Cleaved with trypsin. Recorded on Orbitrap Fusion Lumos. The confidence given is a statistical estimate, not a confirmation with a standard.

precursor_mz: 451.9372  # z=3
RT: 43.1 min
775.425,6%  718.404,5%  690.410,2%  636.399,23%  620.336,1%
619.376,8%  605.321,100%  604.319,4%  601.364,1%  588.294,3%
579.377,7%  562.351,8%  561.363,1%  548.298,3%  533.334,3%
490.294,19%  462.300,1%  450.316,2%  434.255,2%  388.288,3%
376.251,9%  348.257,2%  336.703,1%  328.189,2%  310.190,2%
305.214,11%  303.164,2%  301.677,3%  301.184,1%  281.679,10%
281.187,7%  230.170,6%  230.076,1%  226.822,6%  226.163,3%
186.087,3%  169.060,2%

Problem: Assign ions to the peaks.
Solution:
y1(2+) +K(+304.21)	226.163
y2 +Q	579.377
y3 +G	636.399
b1 +(+304.21)-A	376.251
b2 +N	490.294
b3 +D	605.321
b4 +L	718.404
b5 +G	775.425
y2-H2O	561.363
y2-NH3	562.351
y2-NH3(2+)	281.679
y3-NH3	619.376
y3-NH3(2+)	310.190
b3-NH3	588.294
a1	348.257
a2	462.300
a4	690.410
internal-GQ	186.087
internal-ND	230.076
intact tag	305.214

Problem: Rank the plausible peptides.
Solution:
- (+304.21)-ANDLGQK(+304.21) (99%)

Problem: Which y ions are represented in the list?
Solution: y1, y2 and y3.

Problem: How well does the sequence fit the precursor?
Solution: Calculated m/z: 451.9376; error: -0.8 ppm.